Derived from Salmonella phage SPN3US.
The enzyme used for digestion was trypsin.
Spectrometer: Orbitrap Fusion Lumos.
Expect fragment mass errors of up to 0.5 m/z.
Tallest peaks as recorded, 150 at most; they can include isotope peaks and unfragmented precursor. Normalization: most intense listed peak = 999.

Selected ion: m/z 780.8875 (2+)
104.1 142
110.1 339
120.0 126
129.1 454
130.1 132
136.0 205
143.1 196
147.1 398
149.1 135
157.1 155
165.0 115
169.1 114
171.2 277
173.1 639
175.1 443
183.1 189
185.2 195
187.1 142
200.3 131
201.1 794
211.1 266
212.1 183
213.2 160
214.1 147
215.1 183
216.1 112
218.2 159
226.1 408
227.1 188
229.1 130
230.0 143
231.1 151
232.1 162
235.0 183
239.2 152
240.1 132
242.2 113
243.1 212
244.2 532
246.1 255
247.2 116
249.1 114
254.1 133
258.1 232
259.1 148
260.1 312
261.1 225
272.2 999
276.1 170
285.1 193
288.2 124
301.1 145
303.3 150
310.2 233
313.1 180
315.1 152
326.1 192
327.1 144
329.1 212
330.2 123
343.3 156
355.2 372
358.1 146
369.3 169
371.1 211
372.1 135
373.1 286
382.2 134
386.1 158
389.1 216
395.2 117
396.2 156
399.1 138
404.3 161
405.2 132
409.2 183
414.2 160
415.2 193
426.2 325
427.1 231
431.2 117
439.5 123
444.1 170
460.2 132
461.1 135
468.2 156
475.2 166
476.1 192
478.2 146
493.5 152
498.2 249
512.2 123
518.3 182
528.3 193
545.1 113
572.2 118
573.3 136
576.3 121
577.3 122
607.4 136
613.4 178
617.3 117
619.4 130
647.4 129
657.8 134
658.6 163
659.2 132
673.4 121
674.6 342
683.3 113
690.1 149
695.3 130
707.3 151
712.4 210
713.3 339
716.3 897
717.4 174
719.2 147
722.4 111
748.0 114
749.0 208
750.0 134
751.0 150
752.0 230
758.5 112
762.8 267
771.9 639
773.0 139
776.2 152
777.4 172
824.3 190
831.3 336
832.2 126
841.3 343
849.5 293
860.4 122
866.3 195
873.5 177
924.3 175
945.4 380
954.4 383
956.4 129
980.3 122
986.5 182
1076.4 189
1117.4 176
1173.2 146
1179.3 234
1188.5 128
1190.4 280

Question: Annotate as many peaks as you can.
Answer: y1 (147.1), y2 (246.1), y4 (404.3), y5 (518.3), y6 (619.4), y7 (716.3), y8 (831.3), y9 (945.4), y10 (1076.4), b2 (201.1), b3 (272.2), b4 (371.1), y1-18 (129.1), y2-17 (229.1), y3-18 (285.1), b2-18 (183.1), b3-18 (254.1), b5-17 (468.2), b7-17 (713.3), a2 (173.1), a3 (244.2), precursor-18^2+ (771.9), y7 isotope (717.4), y8 isotope (832.2)

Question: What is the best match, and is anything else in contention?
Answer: SIAVNMNDPTNTGVK, probability 0.99

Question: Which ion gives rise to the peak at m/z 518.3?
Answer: The signal at m/z 518.3 is annotated y5: the last 5 residues (NTGVK), charge 1+.

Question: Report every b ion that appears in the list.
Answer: b2, b3 and b4.

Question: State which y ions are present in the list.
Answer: y1, y2, y4, y5, y6, y7, y8, y9 and y10.